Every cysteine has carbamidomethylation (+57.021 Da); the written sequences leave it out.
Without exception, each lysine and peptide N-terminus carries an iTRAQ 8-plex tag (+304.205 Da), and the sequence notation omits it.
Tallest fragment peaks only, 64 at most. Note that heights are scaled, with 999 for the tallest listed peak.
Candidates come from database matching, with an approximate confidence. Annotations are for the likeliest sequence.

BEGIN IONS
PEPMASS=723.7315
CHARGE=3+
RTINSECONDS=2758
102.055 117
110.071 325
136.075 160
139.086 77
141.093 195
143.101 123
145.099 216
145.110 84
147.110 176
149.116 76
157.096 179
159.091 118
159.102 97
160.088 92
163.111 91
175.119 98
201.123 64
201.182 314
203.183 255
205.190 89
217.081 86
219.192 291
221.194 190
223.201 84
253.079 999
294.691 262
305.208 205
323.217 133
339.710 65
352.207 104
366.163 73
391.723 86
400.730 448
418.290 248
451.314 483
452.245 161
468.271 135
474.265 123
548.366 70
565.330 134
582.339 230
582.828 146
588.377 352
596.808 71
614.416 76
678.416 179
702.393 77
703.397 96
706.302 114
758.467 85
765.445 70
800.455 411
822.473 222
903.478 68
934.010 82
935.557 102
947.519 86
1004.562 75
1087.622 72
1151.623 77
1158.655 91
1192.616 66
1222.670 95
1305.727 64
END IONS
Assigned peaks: 451.314 = y1 +K, 588.377 = y2 +H, 294.691 = y2(2+), 703.397 = y3 +D, 352.207 = y3(2+), 800.455 = y4 +P, 400.730 = y4(2+), 947.519 = y5 +F, 474.265 = y5(2+), 452.245 = b1 +M[+15.9949], 565.330 = b2 +L, 678.416 = b3 +I, 765.445 = b4 +S, 822.473 = b5 +G, 935.557 = b6 +L, 1151.623 = b8 +SE, 1222.670 = b9 +A, 391.723 = y4-H2O(2+), 614.416 = b3-CH4SO, 758.467 = b5-CH4SO, 1004.562 = b7-H2O, 1087.622 = b8-CH4SO, 1305.727 = b10-CH4SO, 702.393 = parent-CH4SO(3+), 102.055 = imm(E), 110.071 = imm(H)
Match: M[+15.9949]LISGLSEAFPDHK [very high, 99%]
Elemental formula: C83[13C]14H157N23[15N]2O28S
Monoisotopic mass: 2168.1761 Da
Explained intensity: 42%
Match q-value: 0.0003
Neutral mass: 2168.173 Da

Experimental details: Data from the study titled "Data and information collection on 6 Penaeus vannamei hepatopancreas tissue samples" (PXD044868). The origin of the sample is Penaeus vannamei. Sample details: material: hepatopancreas; treatment: white spot syndrome virus infection; time: 12 h post infection. Digestion of the proteins employed trypsin. Measurements were performed with Q Exactive HF as the instrument.